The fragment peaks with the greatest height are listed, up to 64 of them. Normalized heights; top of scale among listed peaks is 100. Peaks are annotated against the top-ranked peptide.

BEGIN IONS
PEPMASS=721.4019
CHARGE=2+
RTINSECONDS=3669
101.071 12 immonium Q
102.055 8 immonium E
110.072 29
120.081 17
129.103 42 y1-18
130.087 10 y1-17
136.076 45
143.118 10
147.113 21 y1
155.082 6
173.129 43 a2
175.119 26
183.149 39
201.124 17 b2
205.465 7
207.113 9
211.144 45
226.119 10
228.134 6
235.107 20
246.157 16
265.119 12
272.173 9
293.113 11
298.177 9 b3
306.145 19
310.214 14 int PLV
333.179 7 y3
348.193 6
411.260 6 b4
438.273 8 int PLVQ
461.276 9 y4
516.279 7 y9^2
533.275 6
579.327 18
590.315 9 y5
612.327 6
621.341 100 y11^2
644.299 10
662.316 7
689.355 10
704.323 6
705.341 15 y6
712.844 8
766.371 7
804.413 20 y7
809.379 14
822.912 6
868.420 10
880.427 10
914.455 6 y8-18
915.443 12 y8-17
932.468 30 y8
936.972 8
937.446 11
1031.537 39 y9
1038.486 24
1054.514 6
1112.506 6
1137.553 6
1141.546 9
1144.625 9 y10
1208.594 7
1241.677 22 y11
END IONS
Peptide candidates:
1) SLPLVQVDEKGEK | 99%
Modifications: none
Chemical formula: C63H108N16O22
Calculated monoisotopic mass: 1440.7824 Da
Precursor mass error: +4.7 ppm
Bond coverage: 10 of 12
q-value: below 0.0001
Species: Homo sapiens
Neutral mass: 1440.789 Da

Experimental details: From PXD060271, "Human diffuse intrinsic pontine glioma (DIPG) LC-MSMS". This sample is of Homo sapiens origin. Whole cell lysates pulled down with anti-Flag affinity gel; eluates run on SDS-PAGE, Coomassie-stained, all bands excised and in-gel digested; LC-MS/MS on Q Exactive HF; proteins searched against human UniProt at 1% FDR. Proteolysis was carried out with trypsin. Data were collected with HCD fragmentation on Q Exactive HF.